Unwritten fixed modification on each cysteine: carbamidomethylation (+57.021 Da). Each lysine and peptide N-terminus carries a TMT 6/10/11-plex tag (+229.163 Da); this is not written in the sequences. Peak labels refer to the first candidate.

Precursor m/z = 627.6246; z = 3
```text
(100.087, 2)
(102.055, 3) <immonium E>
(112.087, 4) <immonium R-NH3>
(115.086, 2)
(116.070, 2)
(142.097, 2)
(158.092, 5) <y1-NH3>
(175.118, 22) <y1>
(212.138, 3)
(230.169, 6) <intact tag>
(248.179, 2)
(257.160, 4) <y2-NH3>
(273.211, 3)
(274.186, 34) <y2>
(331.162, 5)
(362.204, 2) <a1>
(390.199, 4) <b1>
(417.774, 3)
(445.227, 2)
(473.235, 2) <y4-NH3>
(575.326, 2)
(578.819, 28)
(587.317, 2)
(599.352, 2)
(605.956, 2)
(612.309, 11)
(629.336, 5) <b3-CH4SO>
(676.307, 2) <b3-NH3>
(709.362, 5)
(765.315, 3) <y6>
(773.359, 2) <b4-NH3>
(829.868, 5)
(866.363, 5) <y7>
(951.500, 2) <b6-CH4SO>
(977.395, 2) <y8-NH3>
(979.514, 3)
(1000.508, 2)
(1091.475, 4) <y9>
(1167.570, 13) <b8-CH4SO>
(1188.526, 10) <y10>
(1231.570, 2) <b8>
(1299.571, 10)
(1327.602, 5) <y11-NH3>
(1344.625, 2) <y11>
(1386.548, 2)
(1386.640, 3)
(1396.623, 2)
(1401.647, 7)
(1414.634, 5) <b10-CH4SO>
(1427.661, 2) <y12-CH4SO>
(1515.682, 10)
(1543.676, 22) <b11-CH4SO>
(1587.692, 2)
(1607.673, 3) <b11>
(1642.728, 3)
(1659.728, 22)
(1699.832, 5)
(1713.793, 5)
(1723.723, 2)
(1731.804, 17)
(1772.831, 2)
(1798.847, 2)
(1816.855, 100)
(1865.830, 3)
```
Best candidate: CM(ox)RPPQTDCSEVR
ID confidence: confident, 99%
PTMs: oxidation on M2 | Molecular formula: C71[13C]4H126N23[15N]O26S3 | Monoisotopic mass: 1879.8542 Da | Mass error: -1.2 ppm | Explained intensity: 38% | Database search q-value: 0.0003 | Protein: Kazal-like domain-containing protein (NEMVEDRAFT_v1g205537, A7S1Y8)

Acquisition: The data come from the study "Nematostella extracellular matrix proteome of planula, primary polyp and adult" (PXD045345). Species of origin: Nematostella vectensis. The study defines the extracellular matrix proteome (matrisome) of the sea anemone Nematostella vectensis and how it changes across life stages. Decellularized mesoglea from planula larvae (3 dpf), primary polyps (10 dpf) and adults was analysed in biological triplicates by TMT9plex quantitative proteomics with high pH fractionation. Recorded for this sample: material: decellularized mesoglea (extracellular matrix). The proteins had been digested by trypsin. Instrument | Q Exactive.